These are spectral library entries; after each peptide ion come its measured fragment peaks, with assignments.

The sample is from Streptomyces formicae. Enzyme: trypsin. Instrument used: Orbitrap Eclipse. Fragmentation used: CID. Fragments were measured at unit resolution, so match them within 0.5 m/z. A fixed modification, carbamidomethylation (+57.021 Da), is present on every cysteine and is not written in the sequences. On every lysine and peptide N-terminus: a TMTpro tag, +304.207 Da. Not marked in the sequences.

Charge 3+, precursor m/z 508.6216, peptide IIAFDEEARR
175.1: 10% (y1+)
201.6: 15% (y3++)
266.2: 12% (y4++ or b2++)
321.7: 13% (y5-H2O++)
322.1: 7%
330.7: 100% (y5++)
331.1: 16% (y2+)
385.2: 5% (y3-NH3+)
388.1: 5% (y6++)
394.7: 5%
418.3: 13% (b1+)
461.7: 6% (y7++)
502.6: 11% (prec-H2O+++)
531.4: 17% (b2+ or y4+)
553.6: 5%
602.4: 29% (b3+)
643.3: 8% (y5-NH3+)
660.2: 9% (y5+)
661.3: 7%
673.7: 5%
675.3: 45% (b9++)
675.9: 17%
681.8: 8%
682.3: 49%
682.8: 33%
683.3: 31%
683.8: 42%
684.3: 67%
684.8: 72%
685.4: 34%
685.9: 6%
696.8: 8%
697.6: 14%
698.4: 8%
749.5: 8% (b4+)
758.3: 8% (y6-NH3+)
864.5: 39% (b5+)
865.5: 10% (b5+ isotope)
993.6: 6%
1122.6: 6% (b7+)
How sure: secure